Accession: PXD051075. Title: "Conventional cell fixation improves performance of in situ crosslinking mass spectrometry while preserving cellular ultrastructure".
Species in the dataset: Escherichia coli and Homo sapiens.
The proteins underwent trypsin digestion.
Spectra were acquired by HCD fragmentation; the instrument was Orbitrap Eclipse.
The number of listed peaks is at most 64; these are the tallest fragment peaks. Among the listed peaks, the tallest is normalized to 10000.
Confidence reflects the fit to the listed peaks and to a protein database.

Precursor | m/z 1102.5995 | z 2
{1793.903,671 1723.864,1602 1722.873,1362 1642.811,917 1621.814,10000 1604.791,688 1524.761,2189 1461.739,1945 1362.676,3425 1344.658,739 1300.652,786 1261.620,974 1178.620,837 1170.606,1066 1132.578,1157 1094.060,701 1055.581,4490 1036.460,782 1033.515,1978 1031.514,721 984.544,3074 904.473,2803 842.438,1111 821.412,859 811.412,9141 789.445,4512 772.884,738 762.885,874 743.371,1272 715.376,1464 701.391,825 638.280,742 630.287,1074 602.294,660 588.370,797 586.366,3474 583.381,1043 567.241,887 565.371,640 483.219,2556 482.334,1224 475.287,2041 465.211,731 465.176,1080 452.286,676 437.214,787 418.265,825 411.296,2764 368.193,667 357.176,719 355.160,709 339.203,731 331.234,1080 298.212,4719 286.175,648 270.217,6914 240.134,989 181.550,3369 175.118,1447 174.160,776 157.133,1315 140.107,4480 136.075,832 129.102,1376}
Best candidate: K[Propionyl]ILATPPQEDAPSVDIANIR, 90%
Mods: propionylation on K1; Elemental formula: C97H162N26O32; Calculated mass: 2203.1848 Da; Explained intensity: 55%; Bonds covered: 11 of 19; From protein: Transketolase (TKT, P29401); Residues: 283-302; Taxon: Homo sapiens; Measured neutral mass: 2203.184 Da; Order not shown by the fragments: K1-I2, P7-E9, P12-V14, I16-I19
Matched peaks: y15 1621.814, y15^2 811.412, a2 270.217, b2 298.212, y10 1055.581, y5 586.366, y9 984.544, b3 411.296, y14 1524.761, y16 13C 1723.864, y1 175.118, y16 1722.873, a1 157.133, b4 482.334, b10-NH3 1132.578, y11 1170.606, b5 583.381, internal PPQED 567.241, y14^2 762.885, y6 701.391, internal PPQEDA 638.280, internal PQE 355.160, y15-NH3 1604.791, y17 1793.903, internal LAT 286.175, b5-H2O 565.371